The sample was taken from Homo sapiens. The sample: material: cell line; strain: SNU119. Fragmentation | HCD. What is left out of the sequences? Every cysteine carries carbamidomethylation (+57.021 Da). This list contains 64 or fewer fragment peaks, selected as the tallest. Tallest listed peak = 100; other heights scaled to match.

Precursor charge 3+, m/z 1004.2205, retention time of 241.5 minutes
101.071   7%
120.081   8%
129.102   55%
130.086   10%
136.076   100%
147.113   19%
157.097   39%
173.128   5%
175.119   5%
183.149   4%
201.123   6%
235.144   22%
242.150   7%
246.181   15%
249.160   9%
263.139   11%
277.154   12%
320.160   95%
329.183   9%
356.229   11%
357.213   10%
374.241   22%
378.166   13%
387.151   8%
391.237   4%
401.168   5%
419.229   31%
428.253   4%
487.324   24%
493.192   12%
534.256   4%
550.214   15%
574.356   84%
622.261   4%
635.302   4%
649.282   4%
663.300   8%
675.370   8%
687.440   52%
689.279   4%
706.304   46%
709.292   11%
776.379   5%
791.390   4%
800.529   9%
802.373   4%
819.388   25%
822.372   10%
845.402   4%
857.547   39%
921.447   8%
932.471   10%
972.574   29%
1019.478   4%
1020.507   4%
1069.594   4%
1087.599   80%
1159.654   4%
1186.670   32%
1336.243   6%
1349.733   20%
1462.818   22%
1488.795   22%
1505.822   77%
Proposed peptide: (carb)-YKNICKVVEVGSKIYVDDGLISLQVK (confidence 0.99)
Calculated mass: 3009.6209 Da
Precursor mass error: +6.2 ppm
Explained intensity: 72%
Backbone bonds with an ion: 13 of 25
Precursor neutral mass: 3009.640 Da
Residues whose order the peaks leave open: Y1-K13
Interpreted peaks: Y immonium (136.076); y5 (574.356); y10 (1087.599); p^2 (1505.822); y1-H2O (129.102); y6 (687.440); int. VG (157.097); y8 (857.547); y11 (1186.670); y9 (972.574); y4 (487.324); y13 (1462.818); int. YV-CO (235.144); y3 (374.241); y12 (1349.733); y1 (147.113); y2 (246.181); int. YVD (378.166); int. IY (277.154); int. YVDD (493.192); int. YV (263.139); y3-H2O (356.229); b7-NH3 (932.471); y3-NH3 (357.213); y1-NH3 (130.086); int. SLQ (329.183); int. IY-CO (249.160); y7 (800.529); y12^2 (675.370); int. VDDG (387.151); Q immonium (101.071); int. LQ (242.150); int. IS (201.123); int. DDGL (401.168); int. IS-CO (173.128); y10-H2O (1069.594); int. SLQV (428.253)